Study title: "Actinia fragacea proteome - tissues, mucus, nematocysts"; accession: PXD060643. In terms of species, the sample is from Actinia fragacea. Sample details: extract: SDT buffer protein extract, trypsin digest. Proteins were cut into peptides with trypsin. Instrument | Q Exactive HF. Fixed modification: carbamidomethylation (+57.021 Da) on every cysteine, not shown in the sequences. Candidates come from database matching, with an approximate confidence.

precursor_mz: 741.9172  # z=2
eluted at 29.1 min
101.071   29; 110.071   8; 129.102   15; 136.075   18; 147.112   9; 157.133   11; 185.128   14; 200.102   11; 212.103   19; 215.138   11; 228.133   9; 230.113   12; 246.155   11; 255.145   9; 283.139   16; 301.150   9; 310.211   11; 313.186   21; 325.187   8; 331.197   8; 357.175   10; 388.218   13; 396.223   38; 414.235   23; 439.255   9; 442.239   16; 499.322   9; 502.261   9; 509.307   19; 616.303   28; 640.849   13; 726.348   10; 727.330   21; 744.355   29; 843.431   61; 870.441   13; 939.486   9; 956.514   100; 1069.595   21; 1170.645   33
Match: IAQTIIVQNNGPSK
How sure: high
PTMs: none
Molecular formula: C64H111N19O21
Backbone bonds with an ion: 11 of 13
Protein: Integrin alpha-9-like isoform X1 (LOC116307695, A0A6P8J1S0)
Position in protein: 808-821
Residues whose order the peaks leave open: I1-A2, P12-S13
Annotation:
101.07  imm(Q)
129.10  y1-H2O
147.11  y1
157.13  a2
185.13  b2
200.10  int AQ
212.10  int QT-H2O
215.14  int TI
228.13  int VQ
230.11  int QT
283.14  int AQT-H2O
301.15  int AQT
313.19  b3
331.20  y3
388.22  y4
396.22  b4-H2O
414.24  b4
502.26  y5
509.31  b5-H2O
616.30  y6
640.85  y12-H2O(2+)
726.35  y7-H2O
727.33  y7-NH3
744.36  y7
843.43  y8
939.49  y9-NH3
956.51  y9
1069.60  y10
1170.65  y11